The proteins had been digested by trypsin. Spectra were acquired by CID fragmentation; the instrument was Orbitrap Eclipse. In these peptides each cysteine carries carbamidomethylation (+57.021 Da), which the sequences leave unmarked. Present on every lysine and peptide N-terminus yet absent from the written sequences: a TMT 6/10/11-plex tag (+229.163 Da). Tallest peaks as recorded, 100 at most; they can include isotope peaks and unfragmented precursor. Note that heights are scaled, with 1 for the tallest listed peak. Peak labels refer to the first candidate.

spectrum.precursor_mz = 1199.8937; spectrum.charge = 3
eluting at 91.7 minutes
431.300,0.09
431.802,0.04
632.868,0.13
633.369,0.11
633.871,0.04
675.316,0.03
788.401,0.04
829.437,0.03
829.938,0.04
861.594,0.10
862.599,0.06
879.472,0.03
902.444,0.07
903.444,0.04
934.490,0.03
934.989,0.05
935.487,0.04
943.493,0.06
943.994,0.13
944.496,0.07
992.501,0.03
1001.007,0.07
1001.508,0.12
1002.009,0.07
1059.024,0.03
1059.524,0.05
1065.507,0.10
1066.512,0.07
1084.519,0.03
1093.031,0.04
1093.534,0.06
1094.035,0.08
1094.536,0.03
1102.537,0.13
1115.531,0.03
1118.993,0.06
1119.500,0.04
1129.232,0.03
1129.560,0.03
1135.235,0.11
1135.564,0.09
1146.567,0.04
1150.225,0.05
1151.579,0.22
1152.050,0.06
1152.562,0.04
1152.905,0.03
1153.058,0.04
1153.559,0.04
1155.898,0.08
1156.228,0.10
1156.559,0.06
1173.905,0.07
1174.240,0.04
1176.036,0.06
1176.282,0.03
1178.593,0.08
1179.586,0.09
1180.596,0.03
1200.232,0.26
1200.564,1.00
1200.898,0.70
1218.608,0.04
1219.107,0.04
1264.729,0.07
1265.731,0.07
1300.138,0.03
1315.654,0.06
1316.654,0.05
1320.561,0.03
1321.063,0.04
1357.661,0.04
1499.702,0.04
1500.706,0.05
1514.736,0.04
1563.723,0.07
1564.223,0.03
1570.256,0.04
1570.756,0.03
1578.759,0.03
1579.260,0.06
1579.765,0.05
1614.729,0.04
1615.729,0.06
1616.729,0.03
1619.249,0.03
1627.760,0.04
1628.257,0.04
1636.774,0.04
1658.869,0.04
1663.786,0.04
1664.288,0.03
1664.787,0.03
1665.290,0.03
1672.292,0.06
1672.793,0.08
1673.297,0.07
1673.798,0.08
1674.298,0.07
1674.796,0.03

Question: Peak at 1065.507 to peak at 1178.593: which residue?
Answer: The gap equals 113.086 and corresponds to leucine or isoleucine (L/I), which has a residue mass of 113.084.

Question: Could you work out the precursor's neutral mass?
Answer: 3596.659 Da, i.e. (m/z − 1.00728) × 3.

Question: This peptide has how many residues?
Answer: It contains 24 residues.

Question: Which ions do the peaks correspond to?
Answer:
  861.594 y_3
  431.300 y_3++
  1264.729 y_7
  632.868 y_7++
  829.437 y_10++
  943.493 y_12++
  1001.007 y_13++
  675.316 b_4
  788.401 b_5
  902.444 b_6
  1065.507 b_7
  1178.593 b_8
  1315.654 b_9
  934.490 y_12-H2O++
  992.501 y_13-NH3++
  1093.031 y_15-H3PO4++
  1499.702 b_11-H3PO4
  1614.729 b_12-H3PO4
  431.802 y_3++ isotope
  633.369 y_7++ isotope
  633.871 y_7++ 2nd isotope
  829.938 y_10++ isotope
  862.599 y_3 isotope
  903.444 b_6 isotope
  934.989 y_12-H2O++ isotope
  935.487 y_12-H2O++ 2nd isotope
  943.994 y_12++ isotope
  944.496 y_12++ 2nd isotope
  1001.508 y_13++ isotope
  1002.009 y_13++ 2nd isotope
  1066.512 b_7 isotope
  1093.534 y_15-H3PO4++ isotope
  1094.035 y_15-H3PO4++ 2nd isotope
  1094.536 y_15-H3PO4++ 3rd isotope
  1179.586 b_8 isotope
  1180.596 b_8 2nd isotope
  1265.731 y_7 isotope
  1316.654 b_9 isotope
  1500.706 b_11-H3PO4 isotope
  1615.729 b_12-H3PO4 isotope
  1616.729 b_12-H3PO4 2nd isotope

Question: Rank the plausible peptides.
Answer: DESNLNYLHS(ph)DDEVFMDNSSDQKK - 0.99